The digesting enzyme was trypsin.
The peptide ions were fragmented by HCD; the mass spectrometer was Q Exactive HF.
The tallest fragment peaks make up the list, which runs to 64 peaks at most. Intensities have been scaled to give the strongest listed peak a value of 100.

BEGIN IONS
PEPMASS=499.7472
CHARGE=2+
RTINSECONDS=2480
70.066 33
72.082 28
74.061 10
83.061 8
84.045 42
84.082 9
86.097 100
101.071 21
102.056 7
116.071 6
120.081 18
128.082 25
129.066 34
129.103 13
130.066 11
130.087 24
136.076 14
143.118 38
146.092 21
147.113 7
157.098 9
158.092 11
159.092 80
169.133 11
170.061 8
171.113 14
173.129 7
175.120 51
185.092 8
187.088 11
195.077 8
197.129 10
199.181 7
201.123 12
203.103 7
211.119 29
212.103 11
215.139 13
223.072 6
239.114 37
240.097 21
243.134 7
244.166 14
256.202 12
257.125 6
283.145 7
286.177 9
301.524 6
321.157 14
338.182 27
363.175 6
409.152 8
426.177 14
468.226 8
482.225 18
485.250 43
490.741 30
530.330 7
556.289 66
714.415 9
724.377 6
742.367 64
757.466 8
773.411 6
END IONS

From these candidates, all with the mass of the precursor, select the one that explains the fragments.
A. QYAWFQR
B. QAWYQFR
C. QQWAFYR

Option C, QQWAFYR. Matched fragment ions of the b and y series: 1 for A, 1 for B and 6 for C.

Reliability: high
Explained peaks: 175.12 is y1; 338.18 is y2; 485.25 is y3; 556.29 is y4; 742.37 is y5; 257.13 is b2; 158.09 is y1-NH3; 321.16 is y2-NH3; 468.23 is y3-NH3; 363.18 is y5-NH3^2+; 239.11 is b2-H2O; 240.10 is b2-NH3; 426.18 is b3-NH3; 101.07 is a1; 490.74 is prec-H2O^2+; 84.05 is imm(Q-NH3); 120.08 is imm(F); 136.08 is imm(Y); 159.09 is imm(W)